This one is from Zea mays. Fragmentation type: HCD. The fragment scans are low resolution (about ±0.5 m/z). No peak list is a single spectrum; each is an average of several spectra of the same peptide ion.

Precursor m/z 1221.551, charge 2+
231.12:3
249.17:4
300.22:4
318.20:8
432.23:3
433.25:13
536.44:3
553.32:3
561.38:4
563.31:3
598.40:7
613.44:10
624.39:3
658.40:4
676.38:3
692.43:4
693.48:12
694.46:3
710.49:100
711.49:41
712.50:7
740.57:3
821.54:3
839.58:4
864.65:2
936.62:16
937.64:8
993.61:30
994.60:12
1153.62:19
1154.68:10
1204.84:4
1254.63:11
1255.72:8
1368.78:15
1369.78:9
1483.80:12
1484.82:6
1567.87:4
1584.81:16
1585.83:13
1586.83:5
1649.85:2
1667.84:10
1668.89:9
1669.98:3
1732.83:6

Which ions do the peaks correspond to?
y5 at 613.44; y6 +P at 710.49; y7 +E at 839.58; y8 +P at 936.62; y9 +G at 993.61; y10 +C[Carbamidomethyl] at 1153.62; y11 +T at 1254.63; y12 +N at 1368.78; y13 +D at 1483.80; y14 +T at 1584.81; b5 at 598.40; b15 at 1732.83; y6-H2O at 692.43; y7-H2O at 821.54; y14-NH3 at 1567.87; b4-H2O at 433.25; y6-NH3 or b6-H2O at 693.48; y8 iso1 at 937.64; y9 iso1 at 994.60; y10 iso1 at 1154.68; y11 iso1 at 1255.72; y12 iso1 at 1369.78; y13 iso1 at 1484.82; y14 iso1 at 1585.83

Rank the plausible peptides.
#1 DFSTFIM[Oxidation]TDNTC[Carbamidomethyl]GPEPPLVER, probability 0.99

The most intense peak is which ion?
m/z: 710.49 | Ion: y6 | Description: the last 6 residues (PPLVER), charge 1+

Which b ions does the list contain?
b5 and b15.

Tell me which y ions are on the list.
y5, y6, y7, y8, y9, y10, y11, y12, y13 and y14.

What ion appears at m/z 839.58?
You are looking at y7 at m/z 839.58, which corresponds to the last 7 residues (EPPLVER), charge 1+.